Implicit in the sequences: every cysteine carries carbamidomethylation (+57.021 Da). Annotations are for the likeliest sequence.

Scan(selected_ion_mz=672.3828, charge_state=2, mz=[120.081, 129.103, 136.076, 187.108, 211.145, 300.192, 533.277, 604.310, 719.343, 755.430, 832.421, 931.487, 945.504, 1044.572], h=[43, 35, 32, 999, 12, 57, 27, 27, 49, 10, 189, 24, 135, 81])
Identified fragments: 187.108 y2; 832.421 b8; 945.504 b9; 1044.572 b10; 300.192 y3; 719.343 b7; 120.081 immonium F; 533.277 b5; 604.310 b6; 211.145 internal IP
Leading candidate: AAFKDADIIVIPA 99%
Calculated mass: 1342.7497 Da
Precursor error: +1.0 ppm
Matched intensity: 94%
Cleavages seen: 7 of 12
Neutral mass: 1342.751 Da
Cleavage: one end was not made by the enzyme
Stretches of unproven order: A1-D5, P12-A13

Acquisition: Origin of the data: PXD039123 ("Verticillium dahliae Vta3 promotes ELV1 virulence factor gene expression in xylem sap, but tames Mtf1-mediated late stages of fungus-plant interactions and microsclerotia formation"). The analysed material came from Verticillium dahliae JR2. The study examines how the transcription factor Vta3 of the tomato wilt fungus Verticillium dahliae controls virulence genes and the regulator Mtf1. For proteomics, GFP-Trap pull-downs from the wild type, a free-GFP strain and a Vta3-GFP strain tested whether Mtf1 co-purifies with Vta3. Experimental condition: strain: JR2; material: mycelium; medium: potato dextrose medium; time: 5 days growth; extract: GFP-Trap pull-down eluate. Proteins were digested with trypsin. Instrument = Q Exactive HF. The peak lists were processed by MaxQuant, which moves fragments of known charge to their 1+ m/z.